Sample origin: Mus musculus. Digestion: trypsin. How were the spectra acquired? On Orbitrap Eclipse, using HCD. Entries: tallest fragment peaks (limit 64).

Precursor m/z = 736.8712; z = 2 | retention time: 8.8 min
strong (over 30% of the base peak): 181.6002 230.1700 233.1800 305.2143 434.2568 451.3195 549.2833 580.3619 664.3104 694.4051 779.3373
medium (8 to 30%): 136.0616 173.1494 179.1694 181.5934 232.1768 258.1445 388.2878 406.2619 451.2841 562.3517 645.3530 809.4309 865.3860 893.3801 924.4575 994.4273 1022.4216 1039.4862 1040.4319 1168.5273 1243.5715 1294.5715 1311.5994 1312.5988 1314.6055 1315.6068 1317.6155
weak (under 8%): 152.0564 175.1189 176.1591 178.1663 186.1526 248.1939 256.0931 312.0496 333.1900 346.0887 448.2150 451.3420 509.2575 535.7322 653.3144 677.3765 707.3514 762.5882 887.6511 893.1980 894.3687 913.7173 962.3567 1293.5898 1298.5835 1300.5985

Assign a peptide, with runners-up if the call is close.
[+304.2071]-EDDDNEK[+304.2071] (prob. 99%)

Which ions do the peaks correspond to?
305.21,tag ion
346.09,int DDD
406.26,a1
434.26,b1
451.32,y1
549.28,b2
562.35,y2-H2O
580.36,y2
664.31,b3
677.38,y3-NH3
694.41,y3
779.34,b4
809.43,y4
865.39,a5
893.38,b5
924.46,y5
994.43,a6
1022.42,b6
1039.49,y6

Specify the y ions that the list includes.
y1, y2, y3, y4, y5 and y6.

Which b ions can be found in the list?
b1, b2, b3, b4, b5 and b6.

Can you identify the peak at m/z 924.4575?
m/z 924.4575 is y5: the last 5 residues (DDNEK), charge 1+.